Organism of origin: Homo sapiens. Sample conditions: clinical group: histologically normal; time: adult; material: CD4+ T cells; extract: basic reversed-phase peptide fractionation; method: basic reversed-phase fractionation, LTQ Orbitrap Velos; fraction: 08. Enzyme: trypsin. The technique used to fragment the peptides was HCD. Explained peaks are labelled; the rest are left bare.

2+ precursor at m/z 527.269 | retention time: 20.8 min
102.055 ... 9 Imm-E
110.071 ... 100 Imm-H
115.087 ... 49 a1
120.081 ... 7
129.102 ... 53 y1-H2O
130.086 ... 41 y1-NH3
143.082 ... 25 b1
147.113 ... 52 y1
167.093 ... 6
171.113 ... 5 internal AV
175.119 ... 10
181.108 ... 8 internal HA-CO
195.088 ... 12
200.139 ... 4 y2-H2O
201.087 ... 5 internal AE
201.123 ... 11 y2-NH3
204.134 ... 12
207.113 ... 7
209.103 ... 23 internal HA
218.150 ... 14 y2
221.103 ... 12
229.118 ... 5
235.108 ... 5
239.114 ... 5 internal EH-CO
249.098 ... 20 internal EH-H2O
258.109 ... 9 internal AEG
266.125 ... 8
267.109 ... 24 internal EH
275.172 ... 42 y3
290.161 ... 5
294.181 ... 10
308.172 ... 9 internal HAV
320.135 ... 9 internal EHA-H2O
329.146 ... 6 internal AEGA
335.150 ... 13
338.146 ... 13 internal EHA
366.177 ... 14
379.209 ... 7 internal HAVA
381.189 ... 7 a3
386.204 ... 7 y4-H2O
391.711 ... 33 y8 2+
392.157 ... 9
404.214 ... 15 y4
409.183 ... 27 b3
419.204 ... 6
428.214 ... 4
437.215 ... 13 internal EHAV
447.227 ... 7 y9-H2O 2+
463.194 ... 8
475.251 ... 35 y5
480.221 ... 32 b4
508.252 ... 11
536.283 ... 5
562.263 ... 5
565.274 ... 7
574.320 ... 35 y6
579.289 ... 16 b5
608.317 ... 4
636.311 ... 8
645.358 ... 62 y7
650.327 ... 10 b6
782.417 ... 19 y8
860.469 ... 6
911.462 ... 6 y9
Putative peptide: (carb)-VEHAVAEGAK (99%)
Modified residues: carbamylation on the N-terminus; Elemental formula: C44H72N14O16; Bonds covered: 9 of 9; Protein match: Serine/threonine-protein kinase N1 (PKN1, Q16512); Taxon: Homo sapiens; Measured neutral mass: 1052.523 Da